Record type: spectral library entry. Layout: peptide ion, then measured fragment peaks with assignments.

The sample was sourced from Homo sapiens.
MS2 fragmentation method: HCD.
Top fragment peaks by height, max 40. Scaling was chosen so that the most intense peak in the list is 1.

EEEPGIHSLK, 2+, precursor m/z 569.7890
110.072  0.29 [immonium H]
116.071  0.09
120.081  0.09
129.102  1.00 [y1-H2O]
130.086  0.44 [y1-NH3]
136.076  0.43
143.118  0.09
147.113  0.64 [y1]
155.082  0.19
169.133  0.14
172.115  0.17
183.150  0.15
193.098  0.35
195.077  0.23
211.145  0.16
213.087  0.28
213.993  0.22
217.137  0.42
225.098  0.15
231.098  0.34 [a2]
240.171  0.08
241.082  0.75 [b2-H2O]
244.165  0.45
245.132  0.08
256.003  0.14
259.092  0.19 [b2]
274.015  0.18
284.009  0.57
347.229  0.21 [y3]
356.145  0.16 [int. EEP]
405.225  0.14 [int. PGIH]
484.290  0.30 [y4]
492.259  0.16 [int. PGIHS]
587.329  0.08
605.340  0.09 [int. PGIHSL]
654.393  0.24 [y6]
675.335  0.14
733.438  0.08 [y7-H2O]
751.448  0.71 [y7]
806.372  0.14
Posterior probability: 0.99

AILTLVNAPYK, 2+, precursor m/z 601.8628
119.050  0.07
136.076  1.00 [immonium Y]
157.134  0.91 [a2]
185.129  0.59 [b2]
187.144  0.16 [int. LT-CO]
196.967  0.06
197.129  0.07 [int. LT-H2O]
213.088  0.25
213.993  0.24
215.140  0.19 [int. LT]
233.129  0.21 [int. PY-CO]
253.119  0.21
255.020  0.26
256.002  0.06
261.124  0.14 [int. PY]
273.030  0.33
284.011  0.45
298.214  0.14 [b3]
310.177  0.07 [y2]
310.212  0.13
376.153  0.42
381.250  0.16 [b4-H2O]
407.231  0.62 [y3]
409.954  0.08
455.970  0.17
465.201  0.07
471.989  0.08
475.219  0.15
478.267  0.22 [y4]
479.967  0.06
496.995  0.46
507.973  0.14
509.987  0.06
574.291  0.07
592.314  0.24 [y5]
691.379  0.43 [y6]
737.353  0.09
804.463  0.28 [y7]
905.512  0.39 [y8]
1018.603  0.23 [y9]
Posterior probability: 0.99